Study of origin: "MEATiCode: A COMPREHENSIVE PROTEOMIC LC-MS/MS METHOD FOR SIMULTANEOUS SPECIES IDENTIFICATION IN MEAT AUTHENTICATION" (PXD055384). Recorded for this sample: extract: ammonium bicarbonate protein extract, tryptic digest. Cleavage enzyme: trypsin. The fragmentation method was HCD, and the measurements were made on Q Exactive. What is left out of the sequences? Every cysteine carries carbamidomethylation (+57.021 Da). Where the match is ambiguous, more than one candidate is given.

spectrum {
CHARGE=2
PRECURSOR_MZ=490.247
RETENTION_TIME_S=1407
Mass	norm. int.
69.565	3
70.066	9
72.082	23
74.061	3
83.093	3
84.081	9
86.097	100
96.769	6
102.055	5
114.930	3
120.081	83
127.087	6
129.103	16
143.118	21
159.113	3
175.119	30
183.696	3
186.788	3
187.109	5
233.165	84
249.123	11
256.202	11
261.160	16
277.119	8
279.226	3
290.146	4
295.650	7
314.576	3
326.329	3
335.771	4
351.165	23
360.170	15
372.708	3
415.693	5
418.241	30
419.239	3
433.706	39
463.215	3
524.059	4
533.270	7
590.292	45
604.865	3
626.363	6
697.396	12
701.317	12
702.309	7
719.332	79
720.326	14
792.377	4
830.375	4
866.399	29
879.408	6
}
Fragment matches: 175.119 (y1), 290.146 (y2), 418.241 (y3), 533.270 (y4), 590.292 (y5), 295.650 (y5²⁺), 719.332 (y6), 360.170 (y6²⁺), 866.399 (y7), 433.706 (y7²⁺), 261.160 (b2), 701.317 (y6-H2O), 702.309 (y6-NH3), 351.165 (y6-H2O²⁺), 233.165 (a2), 249.123 (internal FE-CO), 277.119 (internal FE), 84.081 (immonium K-NH3), 86.097 (immonium L/I), 102.055 (immonium E), 120.081 (immonium F)
Top candidate: LFEGDKDR - 0.99
Modified residues: none | Chemical formula: C42H66N12O15 | Matched intensity: 76% | Cleavages seen: 7 of 7 | Residues whose order the peaks leave open: none